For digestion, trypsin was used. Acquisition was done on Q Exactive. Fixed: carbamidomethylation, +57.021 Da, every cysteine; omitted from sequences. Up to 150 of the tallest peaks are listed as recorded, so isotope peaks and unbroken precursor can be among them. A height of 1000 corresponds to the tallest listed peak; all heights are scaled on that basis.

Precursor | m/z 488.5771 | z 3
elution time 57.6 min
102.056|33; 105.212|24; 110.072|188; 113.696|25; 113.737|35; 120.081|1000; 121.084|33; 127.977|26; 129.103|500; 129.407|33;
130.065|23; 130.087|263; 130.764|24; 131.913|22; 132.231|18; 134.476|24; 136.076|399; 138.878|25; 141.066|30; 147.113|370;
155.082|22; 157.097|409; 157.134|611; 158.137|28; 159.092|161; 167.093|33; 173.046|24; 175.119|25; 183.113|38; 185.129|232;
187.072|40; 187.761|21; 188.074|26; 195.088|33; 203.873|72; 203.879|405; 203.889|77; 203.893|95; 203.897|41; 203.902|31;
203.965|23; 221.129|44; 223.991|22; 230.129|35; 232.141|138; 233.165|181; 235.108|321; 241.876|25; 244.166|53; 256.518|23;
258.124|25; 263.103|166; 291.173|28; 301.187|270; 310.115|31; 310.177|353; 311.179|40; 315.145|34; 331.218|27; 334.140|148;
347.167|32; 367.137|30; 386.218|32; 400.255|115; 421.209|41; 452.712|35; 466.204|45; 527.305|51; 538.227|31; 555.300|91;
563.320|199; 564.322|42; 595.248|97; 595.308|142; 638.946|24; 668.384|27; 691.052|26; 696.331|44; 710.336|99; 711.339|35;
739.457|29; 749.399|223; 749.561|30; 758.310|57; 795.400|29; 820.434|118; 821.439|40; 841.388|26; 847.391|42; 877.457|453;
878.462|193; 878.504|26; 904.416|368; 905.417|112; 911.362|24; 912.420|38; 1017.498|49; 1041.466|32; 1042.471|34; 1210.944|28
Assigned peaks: Imm-E 102.056, Imm-H 110.072, Imm-F 120.081, Imm-F isotope 121.084, y1-H2O 129.103, y1-NH3 130.087, Imm-Y 136.076, y1 147.113, int(GV) 157.097, a2 157.134, a2 isotope 158.137, int(GH-CO) 167.093, b2 185.129, int(AD) 187.072, int(GH) 195.088, int(DF-CO) 235.108, int(DF) 263.103, int(GHD) 310.115, y2 310.177, y2 isotope 311.179, int(ADF) 334.140, int(GHDG) 367.137, y3-H2O 421.209, y8^2 452.712, y5 595.308, y6 710.336, y6 isotope 711.339, y7 847.391, y8 904.416, y8 isotope 905.417, y9 1017.498
Leading candidate: IADFIGHDGVEYK (99%)
Elemental formula: C67H98N16O21 | Theoretical neutral mass: 1462.7092 Da | Matched intensity: 58% | Observed mass: 1462.709 Da